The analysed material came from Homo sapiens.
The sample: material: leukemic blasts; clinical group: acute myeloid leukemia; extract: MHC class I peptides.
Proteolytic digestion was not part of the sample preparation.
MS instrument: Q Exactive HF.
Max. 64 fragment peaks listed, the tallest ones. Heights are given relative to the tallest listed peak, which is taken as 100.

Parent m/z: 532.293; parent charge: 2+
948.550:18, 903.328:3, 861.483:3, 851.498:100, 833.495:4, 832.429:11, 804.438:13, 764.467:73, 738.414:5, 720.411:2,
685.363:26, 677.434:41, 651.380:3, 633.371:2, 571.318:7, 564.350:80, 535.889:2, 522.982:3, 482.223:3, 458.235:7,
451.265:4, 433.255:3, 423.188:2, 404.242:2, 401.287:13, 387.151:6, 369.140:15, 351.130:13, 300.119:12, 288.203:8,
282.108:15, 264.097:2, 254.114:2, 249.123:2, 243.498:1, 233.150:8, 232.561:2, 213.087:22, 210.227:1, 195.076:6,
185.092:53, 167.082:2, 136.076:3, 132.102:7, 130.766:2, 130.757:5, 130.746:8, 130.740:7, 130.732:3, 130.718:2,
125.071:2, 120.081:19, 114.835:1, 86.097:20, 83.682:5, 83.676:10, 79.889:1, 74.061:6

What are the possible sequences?
  DPSSIYLRI (0.99)

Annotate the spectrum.
m/z 132.102: y1 +I
m/z 288.203: y2 +R
m/z 401.287: y3 +L
m/z 564.350: y4 +Y
m/z 677.434: y5 +I
m/z 764.467: y6 +S
m/z 851.498: y7 +S
m/z 948.550: y8 +P
m/z 213.087: b2 +DP
m/z 300.119: b3 +S
m/z 387.151: b4 +S
m/z 833.495: y7-H2O
m/z 195.076: b2-H2O
m/z 282.108: b3-H2O
m/z 369.140: b4-H2O
m/z 482.223: b5-H2O
m/z 458.235: b8-NH3++
m/z 185.092: a2
m/z 433.255: YLR internal
m/z 86.097: imm(L/I)
m/z 136.076: imm(Y)